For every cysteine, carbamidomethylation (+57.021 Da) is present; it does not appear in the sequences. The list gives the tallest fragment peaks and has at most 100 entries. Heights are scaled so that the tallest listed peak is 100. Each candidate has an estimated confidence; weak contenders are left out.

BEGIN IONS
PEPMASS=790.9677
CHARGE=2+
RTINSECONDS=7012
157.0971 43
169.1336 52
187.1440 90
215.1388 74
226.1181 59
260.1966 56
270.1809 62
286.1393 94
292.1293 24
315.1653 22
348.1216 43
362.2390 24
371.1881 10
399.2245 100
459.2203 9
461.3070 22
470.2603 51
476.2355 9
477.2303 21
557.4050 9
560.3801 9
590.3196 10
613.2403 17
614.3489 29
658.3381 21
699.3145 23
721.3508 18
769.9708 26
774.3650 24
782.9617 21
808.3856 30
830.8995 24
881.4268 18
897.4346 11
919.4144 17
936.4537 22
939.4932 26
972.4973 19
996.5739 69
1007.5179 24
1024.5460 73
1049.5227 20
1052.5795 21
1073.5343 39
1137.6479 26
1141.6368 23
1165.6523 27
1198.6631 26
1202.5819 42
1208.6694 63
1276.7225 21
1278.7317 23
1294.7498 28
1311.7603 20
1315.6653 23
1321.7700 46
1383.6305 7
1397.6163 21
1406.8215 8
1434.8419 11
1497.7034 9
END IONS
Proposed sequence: [Carbamyl]-LILGPDRTDIALLK
Est. probability: 0.80
Other candidates: none
Measured neutral mass: 1579.921 Da
Explained peaks: 260.1966 y2+ +LK; 557.4050 y5+ +IAL; 1141.6368 y10+; 1198.6631 y11+ +G; 1311.7603 y12+ +L; 157.0971 b1+ +[Carbamyl]-L; 270.1809 b2+ +I; 1024.5460 b9+; 1137.6479 b10+ +I; 1208.6694 b11+ +A; 1321.7700 b12+ +L; 1434.8419 b13+ +L; 1294.7498 y12-NH3+; 1406.8215 y13-H2O+; 1007.5179 b9-NH3+

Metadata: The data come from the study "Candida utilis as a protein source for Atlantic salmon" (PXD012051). Species of origin: Salmo salar. Experimental condition: material: blood plasma. Proteolytic enzyme: trypsin. Instrument used: Q Exactive.